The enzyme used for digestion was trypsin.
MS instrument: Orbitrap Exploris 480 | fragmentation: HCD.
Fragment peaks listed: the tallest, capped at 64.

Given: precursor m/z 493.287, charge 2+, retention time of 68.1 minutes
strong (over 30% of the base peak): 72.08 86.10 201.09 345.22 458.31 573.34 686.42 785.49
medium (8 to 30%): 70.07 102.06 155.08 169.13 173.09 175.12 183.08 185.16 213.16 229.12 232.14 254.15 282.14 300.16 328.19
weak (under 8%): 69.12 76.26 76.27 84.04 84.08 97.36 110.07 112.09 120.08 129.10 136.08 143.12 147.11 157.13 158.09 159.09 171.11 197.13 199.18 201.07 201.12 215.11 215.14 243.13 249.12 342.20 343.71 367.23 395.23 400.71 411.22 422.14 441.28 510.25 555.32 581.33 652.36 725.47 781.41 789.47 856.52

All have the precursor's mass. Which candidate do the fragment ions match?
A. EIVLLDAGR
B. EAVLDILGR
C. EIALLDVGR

B, that is, EAVLDILGR. Matched b and y fragment ions: 5 for A, 11 for B and 4 for C.

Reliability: almost certain
Interpreted peaks: 72.08 = imm V, 84.04 = imm E-H2O, 86.10 = imm L/I, 102.06 = a1, 112.09 = imm R-NH3, 143.12 = internal-AV-CO, 158.09 = y1-NH3, 171.11 = internal-AV, 173.09 = a2, 175.12 = y1, 183.08 = b2-H2O, 185.16 = internal-VL-CO, 201.09 = b2, 201.12 = internal-LD-CO, 213.16 = internal-VL, 215.11 = y2-NH3, 229.12 = internal-LD, 232.14 = y2, 282.14 = b3-H2O, 300.16 = b3, 328.19 = internal-VLD, 342.20 = internal-LDI, 343.71 = y6++, 345.22 = y3, 395.23 = b4-H2O, 441.28 = y4-NH3, 458.31 = y4, 510.25 = b5-H2O, 555.32 = y5-H2O, 573.34 = y5, 686.42 = y6, 785.49 = y7, 856.52 = y8